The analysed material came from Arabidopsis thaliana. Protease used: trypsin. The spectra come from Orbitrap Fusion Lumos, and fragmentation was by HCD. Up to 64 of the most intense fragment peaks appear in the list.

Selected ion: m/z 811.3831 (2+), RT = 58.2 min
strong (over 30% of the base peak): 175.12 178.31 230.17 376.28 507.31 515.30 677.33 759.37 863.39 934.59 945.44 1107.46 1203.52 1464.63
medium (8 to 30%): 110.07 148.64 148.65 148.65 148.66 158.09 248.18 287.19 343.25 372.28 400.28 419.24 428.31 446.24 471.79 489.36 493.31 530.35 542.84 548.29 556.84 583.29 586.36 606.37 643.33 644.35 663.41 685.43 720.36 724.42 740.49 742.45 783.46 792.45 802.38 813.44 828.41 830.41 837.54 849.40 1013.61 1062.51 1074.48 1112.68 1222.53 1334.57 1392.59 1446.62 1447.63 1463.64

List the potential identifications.
[TMT6plex]-GLDEDADEEMLR
Match probability: 0.99

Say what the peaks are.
{"158.09": "y1-NH3", "175.12": "y1", "230.17": "intact tag", "287.19": "b1", "372.28": "a2", "400.28": "b2", "419.24": "y3", "515.30": "b3", "548.29": "y4", "644.35": "b4", "677.33": "y5", "759.37": "b5", "802.38": "p-H2O++", "830.41": "b6", "863.39": "y7", "945.44": "b7", "1074.48": "b8", "1107.46": "y9", "1203.52": "b9", "1334.57": "b10"}

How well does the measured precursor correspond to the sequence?
Calculated m/z 811.3825 implies an error of +0.8 ppm.